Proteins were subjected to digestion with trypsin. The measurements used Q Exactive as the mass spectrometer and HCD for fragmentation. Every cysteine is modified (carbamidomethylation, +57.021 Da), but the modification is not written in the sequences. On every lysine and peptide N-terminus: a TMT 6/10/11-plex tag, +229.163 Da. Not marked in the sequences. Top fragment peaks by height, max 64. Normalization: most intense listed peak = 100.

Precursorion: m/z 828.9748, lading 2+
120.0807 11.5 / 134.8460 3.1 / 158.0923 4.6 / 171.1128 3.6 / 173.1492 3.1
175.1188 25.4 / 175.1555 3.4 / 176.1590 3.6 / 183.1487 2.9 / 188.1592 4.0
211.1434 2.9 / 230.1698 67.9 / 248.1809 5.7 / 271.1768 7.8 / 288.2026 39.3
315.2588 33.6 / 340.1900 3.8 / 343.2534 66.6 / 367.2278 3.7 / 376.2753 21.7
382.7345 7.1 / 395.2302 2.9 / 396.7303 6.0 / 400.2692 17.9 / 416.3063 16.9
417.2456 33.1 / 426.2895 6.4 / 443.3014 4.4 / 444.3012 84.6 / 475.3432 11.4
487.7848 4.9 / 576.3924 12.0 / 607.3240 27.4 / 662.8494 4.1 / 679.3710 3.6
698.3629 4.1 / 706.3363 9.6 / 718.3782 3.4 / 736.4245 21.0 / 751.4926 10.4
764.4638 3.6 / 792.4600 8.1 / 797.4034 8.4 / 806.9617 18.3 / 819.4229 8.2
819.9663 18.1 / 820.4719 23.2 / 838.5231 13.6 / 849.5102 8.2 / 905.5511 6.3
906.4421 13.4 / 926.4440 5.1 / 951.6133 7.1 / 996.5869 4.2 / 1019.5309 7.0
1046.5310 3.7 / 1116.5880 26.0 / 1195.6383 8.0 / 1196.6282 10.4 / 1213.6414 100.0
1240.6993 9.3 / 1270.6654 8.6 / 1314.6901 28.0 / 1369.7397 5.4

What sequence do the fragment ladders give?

The precursor is at m/z 828.9748, its charge is 2+, and its neutral mass is 1655.935 Da.

y-ion series, C-terminus onward, starting at 19.018 (water plus a proton):
y1 175.1188: +156.1010 = R
y2 288.2026: +113.0838 = L/I
y3 417.2456: +129.0430 = E
y 706.3363: +289.0907 = a gap that may be C(+57.02) + E (this step gives no order)
y 819.4229: +113.0866 = L/I
y 1019.5309: +200.1080 = a gap that may be L/I + S, or T + V (this step gives no order)
y 1116.5880: +97.0571 = P
y 1213.6414: +97.0534 = P
y 1314.6901: +101.0487 = T
From the final y ion to the full peptide (MH+): 342.25 = L/I with the terminal +229.16

The b series goes from the N-terminus, and its starting value is a proton (1.007):
b1 343.2534: +342.2461 = L/I with the terminal +229.16
b2 444.3012: +101.0478 = T
b 751.4926: +307.1914 = a gap (residues unknown)
b 838.5231: +87.0305 = S
b 951.6133: +113.0902 = L/I
b 1240.6993: +289.0860 = a gap that may be C(+57.02) + E (this step gives no order)
b 1369.7397: +129.0404 = E
From the final b ion to the full peptide (MH+, water subtracted): 269.19 = a gap that may be L/I + R (this step gives no order)

Across the two ladders, b 751.4926 to the complement of y 1019.5309: 113.07 = L/I

These singly charged ions give only part of the sequence: LTPPLSL[289.0860 Da]ELR. I and L are not distinguished.

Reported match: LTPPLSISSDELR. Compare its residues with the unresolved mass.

289.0860: SSD, 289.091 by calculation
The peptide's calculated mass is 1655.930 Da.

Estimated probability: 0.99
Ion assignments: y1 175.1188, y2 288.2026, y3 417.2456, y6 706.3363, y7 819.4229, y9 1019.5309, y10 1116.5880, y11 1213.6414, y11++ 607.3240, y12 1314.6901, b1 343.2534, b2 444.3012, b5 751.4926, b6 838.5231, b7 951.6133, b10 1240.6993, b11 1369.7397, y1-NH3 158.0923, y2-NH3 271.1768, y11-H2O 1195.6383, b2-H2O 426.2895, a1 315.2588, a2 416.3063, prec-H2O++ 819.9663, int PL-CO 183.1487, int PL 211.1434, int PPLS 395.2302, cleaved tag 230.1698, prec-H2O++ isotope 820.4719